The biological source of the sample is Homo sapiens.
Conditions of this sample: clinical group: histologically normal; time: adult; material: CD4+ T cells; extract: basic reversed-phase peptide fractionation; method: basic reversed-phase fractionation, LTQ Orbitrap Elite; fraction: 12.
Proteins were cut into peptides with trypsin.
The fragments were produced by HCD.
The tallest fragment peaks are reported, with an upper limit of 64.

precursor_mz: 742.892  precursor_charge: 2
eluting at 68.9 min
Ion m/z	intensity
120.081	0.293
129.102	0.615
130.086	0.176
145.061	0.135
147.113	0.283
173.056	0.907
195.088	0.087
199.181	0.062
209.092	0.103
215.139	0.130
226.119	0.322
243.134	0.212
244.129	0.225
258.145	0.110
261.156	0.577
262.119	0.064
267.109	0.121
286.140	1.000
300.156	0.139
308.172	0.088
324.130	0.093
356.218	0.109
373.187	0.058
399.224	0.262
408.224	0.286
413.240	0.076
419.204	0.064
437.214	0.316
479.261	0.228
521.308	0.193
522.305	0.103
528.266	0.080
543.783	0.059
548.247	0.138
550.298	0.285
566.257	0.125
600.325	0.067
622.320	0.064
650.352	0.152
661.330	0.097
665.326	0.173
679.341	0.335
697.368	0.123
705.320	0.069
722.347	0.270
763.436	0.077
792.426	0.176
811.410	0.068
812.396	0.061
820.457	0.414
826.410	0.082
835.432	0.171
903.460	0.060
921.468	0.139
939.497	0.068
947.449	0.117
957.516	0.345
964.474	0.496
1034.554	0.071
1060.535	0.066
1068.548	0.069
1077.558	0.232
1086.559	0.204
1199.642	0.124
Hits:
- [+43.0058]-EIIEHGIELFNK [99%]
Modified residues: carbamylation on the N-terminus; Chemical formula: C67H105N17O21; Calculated monoisotopic mass: 1483.7671 Da; Share of listed intensity explained: 78%; Bond coverage: 11 of 11; Protein match: Brefeldin A-inhibited guanine nucleotide-exchange protein 2 (ARFGEF2, Q9Y6D5); Location: 645-656; Protein's organism: Homo sapiens; Precursor neutral mass: 1483.769 Da; Residues whose order the peaks leave open: none
Labelled peaks:
Imm-F	120.081
y1-H2O	129.102
y1-NH3	130.086
a1	145.061
y1	147.113
b1	173.056
internal-HG	195.088
internal-IE-CO	215.139
internal-IE	243.134
y2-NH3	244.129
a2	258.145
y2	261.156
internal-FN	262.119
internal-EH	267.109
b2	286.140
internal-GIE	300.156
internal-HGI	308.172
internal-EHG	324.130
internal-IIE	356.218
b3	399.224
y3	408.224
internal-GIEL	413.240
internal-IEHG	437.214
y8++	479.261
y4	521.308
b4	528.266
y9++	543.783
y10++	600.325
y5	650.352
b11-NH3++	661.330
b5	665.326
b6	722.347
y6	763.436
y7	820.457
b7	835.432
y8-H2O	939.497
y8	957.516
b8	964.474
y9-H2O	1068.548
b9	1077.558
y9	1086.559
y10	1199.642